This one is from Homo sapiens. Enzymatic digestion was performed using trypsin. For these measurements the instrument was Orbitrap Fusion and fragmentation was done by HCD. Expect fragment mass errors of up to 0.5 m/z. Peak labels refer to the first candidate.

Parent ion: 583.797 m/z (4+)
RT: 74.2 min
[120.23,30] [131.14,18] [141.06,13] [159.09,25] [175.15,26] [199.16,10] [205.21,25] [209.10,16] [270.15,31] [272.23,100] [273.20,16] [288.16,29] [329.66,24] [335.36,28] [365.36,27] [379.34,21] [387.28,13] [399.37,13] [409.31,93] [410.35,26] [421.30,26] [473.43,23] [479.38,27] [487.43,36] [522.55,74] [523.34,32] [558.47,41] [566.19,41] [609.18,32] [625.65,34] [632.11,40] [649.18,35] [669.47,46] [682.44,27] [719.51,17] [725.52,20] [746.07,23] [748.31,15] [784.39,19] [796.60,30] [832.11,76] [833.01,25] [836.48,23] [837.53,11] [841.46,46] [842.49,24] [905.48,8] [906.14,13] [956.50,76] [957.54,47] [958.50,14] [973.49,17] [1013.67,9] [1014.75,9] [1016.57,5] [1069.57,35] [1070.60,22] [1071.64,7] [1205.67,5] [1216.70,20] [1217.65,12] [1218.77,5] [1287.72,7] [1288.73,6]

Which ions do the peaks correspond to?
175.15 y1 +R, 288.16 y2 +I, 209.10 y3++ +E, 329.66 y5++ +LK, 387.28 y10+++, 272.23 b3 +DVG, 973.49 b9, 487.43 b9++, 522.55 b10++ +A, 1287.72 b12 +EN, 270.15 y2-H2O, 1016.57 a10

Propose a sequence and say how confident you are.
DVGSEEIQDAENSAKTLKEIR
Conf.: 0.99
Also possible: -

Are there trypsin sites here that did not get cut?
Yes, 2: after K15 and K18.

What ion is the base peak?
The ion b3 accounts for m/z 272.23: the first 3 residues (DVG), charge 1+.

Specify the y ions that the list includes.
y1, y2, y3, y5 and y10.

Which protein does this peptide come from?
Centrosome-associated protein ALMS1 (ALMS1, Q8TCU4), residues 2243 to 2263.